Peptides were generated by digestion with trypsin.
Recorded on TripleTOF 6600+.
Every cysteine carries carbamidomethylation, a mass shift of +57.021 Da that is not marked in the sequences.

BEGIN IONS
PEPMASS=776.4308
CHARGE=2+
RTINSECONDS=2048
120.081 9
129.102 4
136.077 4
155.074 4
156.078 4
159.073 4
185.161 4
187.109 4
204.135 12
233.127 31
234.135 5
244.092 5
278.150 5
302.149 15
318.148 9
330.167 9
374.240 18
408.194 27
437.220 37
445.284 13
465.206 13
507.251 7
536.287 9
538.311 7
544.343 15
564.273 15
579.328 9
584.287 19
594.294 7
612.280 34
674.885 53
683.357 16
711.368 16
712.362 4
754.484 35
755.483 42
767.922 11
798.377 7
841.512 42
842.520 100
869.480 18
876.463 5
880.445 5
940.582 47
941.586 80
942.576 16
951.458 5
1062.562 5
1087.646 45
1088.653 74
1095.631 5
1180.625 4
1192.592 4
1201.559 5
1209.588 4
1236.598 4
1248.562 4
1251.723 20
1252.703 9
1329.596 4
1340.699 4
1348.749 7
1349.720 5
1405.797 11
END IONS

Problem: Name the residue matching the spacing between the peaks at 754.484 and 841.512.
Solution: A difference of 87.028 is observed; it matches serine (S), residue mass 87.032.

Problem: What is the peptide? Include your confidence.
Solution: FGPYFVSPIVAGLGK
Probability correct: 99%

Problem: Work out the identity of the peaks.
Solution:
- immonium F, 120.081
- y1-H2O, 129.102
- immonium Y, 136.077
- y2-NH3, 187.109
- y2, 204.135
- b3, 302.149
- y4, 374.240
- internal-PYF, 408.194
- a4, 437.220
- y5, 445.284
- b4, 465.206
- y6, 544.343
- a5, 584.287
- internal-PYFVS, 594.294
- b5, 612.280
- y8, 754.484
- parent-NH3^2, 767.922
- b7, 798.377
- y9, 841.512
- y10, 940.582
- y11, 1087.646

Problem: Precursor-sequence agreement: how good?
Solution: Calculated m/z 776.4321 implies an error of -1.7 ppm.

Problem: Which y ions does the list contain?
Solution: y2, y4, y5, y6, y8, y9, y10 and y11.

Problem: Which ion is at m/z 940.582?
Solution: The peak at m/z 940.582 is the ion y10, which here means the last 10 residues (VSPIVAGLGK), charge 1+.

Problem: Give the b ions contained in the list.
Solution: b3, b4, b5 and b7.